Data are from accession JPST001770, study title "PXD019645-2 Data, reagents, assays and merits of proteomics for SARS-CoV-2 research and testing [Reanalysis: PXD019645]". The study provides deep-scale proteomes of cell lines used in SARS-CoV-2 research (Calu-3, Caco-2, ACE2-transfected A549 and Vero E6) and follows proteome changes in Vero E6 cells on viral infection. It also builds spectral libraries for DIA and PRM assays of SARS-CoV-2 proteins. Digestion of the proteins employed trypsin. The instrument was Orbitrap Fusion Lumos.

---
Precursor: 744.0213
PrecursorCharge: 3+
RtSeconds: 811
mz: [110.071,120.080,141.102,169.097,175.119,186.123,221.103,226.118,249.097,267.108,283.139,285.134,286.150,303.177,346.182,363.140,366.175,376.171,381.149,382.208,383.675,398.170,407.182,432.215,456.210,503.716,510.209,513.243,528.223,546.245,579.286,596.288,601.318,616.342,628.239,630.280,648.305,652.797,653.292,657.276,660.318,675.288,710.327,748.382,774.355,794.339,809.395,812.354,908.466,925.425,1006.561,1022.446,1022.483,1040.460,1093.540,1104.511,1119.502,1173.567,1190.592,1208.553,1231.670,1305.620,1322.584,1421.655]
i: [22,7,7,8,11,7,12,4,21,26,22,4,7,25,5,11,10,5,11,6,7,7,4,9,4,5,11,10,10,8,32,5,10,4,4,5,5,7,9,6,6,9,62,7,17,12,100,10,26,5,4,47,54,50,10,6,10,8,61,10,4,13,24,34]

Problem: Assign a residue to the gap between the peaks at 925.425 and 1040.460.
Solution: That is a gap of 115.035, so it matches aspartate (D) (residue mass 115.027).

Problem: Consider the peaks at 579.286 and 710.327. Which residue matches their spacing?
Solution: Delta = 131.041; match: methionine (M) (residue mass 131.040).

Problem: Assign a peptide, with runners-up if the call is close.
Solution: EHNFFHLDPANVVMFEQR
Confidence: confident, 99%

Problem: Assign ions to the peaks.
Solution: 110.071 is imm. H; 120.080 is imm. F; 141.102 is internal PA-CO; 169.097 is internal PA; 175.119 is y1; 249.097 is b2-H2O; 267.108 is b2; 283.139 is internal PAN; 285.134 is internal FH; 286.150 is y2-NH3; 303.177 is y2; 363.140 is b3-H2O; 366.175 is internal HLD; 381.149 is b3; 382.208 is internal PANV; 432.215 is y3; 510.209 is b4-H2O; 513.243 is internal FHLD; 528.223 is b4; 546.245 is internal HNFF; 579.286 is y4; 652.797 is b11-H2O(2+); 653.292 is b11-NH3(2+); 657.276 is b5-H2O; 675.288 is b5; 710.327 is y5; 794.339 is b6-H2O; 809.395 is y6; 812.354 is b6; 908.466 is y7; 925.425 is b7; 1022.446 is b8-H2O; 1040.460 is b8; 1093.540 is y9; 1119.502 is b9-H2O; 1173.567 is y10-NH3; 1190.592 is y10; 1208.553 is b10; 1305.620 is y11; 1322.584 is b11; 1421.655 is b12